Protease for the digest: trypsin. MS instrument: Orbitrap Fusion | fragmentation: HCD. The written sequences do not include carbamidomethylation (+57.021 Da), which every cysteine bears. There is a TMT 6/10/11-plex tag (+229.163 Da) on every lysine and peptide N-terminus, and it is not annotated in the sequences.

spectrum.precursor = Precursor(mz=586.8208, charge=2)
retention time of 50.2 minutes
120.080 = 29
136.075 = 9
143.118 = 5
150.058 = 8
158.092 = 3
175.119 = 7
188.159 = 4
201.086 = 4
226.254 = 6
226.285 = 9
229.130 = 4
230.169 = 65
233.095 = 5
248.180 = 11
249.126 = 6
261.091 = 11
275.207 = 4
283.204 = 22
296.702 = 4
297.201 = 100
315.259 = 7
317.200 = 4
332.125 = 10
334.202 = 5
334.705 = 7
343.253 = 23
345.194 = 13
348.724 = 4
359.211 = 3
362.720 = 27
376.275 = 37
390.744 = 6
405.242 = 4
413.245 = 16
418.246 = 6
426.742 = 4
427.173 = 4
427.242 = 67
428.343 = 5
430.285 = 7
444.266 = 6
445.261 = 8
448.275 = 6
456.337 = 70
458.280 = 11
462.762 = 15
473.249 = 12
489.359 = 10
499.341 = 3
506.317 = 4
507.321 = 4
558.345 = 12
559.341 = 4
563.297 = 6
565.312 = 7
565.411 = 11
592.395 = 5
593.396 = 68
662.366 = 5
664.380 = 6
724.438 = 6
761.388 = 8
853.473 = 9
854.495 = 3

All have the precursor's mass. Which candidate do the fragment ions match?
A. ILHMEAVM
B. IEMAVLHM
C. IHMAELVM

Answer: A
The b and y ions that match come to 10 for A, 2 for B and 4 for C.

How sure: 99%
Fragment annotation:
b2+: 456.337
b3+: 593.396
b5++: 427.242
whole tag: 230.169
b4++: 362.720
b1+: 343.253
b6++: 462.762
internal MEA: 332.125
b5+: 853.473
y1+: 150.058
a1+: 315.259
y2+: 249.126
b4+: 724.438
a2+: 428.343